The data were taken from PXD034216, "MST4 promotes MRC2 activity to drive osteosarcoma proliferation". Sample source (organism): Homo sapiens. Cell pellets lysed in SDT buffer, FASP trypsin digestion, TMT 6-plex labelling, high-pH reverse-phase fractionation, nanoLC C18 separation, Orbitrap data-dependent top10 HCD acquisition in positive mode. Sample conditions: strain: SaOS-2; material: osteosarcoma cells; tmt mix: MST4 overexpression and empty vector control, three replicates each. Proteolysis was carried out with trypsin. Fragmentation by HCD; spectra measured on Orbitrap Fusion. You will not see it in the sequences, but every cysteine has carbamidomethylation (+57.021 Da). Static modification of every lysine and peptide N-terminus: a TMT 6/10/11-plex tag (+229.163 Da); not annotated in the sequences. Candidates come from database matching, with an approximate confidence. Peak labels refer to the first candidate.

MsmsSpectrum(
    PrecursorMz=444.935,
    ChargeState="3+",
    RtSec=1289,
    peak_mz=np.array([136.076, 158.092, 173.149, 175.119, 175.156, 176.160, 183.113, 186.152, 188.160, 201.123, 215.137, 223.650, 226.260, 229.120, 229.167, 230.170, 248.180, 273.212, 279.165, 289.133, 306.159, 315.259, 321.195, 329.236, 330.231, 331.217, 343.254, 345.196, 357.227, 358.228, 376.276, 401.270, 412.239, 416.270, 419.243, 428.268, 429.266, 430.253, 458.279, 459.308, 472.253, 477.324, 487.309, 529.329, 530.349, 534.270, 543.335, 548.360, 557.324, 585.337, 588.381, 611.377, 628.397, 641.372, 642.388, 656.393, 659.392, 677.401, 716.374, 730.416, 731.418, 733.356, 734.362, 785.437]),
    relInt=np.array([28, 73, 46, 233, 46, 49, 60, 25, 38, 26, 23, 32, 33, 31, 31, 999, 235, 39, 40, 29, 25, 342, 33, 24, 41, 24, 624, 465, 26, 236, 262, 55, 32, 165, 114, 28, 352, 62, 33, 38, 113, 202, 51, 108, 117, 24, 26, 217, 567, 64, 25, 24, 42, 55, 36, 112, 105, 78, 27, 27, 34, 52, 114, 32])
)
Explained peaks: [(376.276, "y1"), (477.324, "y2"), (548.360, "y3"), (677.401, "y4"), (358.228, "b1"), (429.266, "b2"), (557.324, "b3"), (656.393, "b4"), (785.437, "b5"), (459.308, "y2-H2O"), (530.349, "y3-H2O"), (659.392, "y4-H2O"), (412.239, "b2-NH3"), (330.231, "a1"), (401.270, "a2"), (529.329, "a3"), (628.397, "a4"), (230.170, "intact tag")]
Interpretation: QAQVEATK (confidence 99%)
Chemical formula: C52[13C]8H103N13[15N]2O18 | Calculated monoisotopic mass: 1331.7815 Da | Share of listed intensity explained: 49% | Stretches of unproven order: none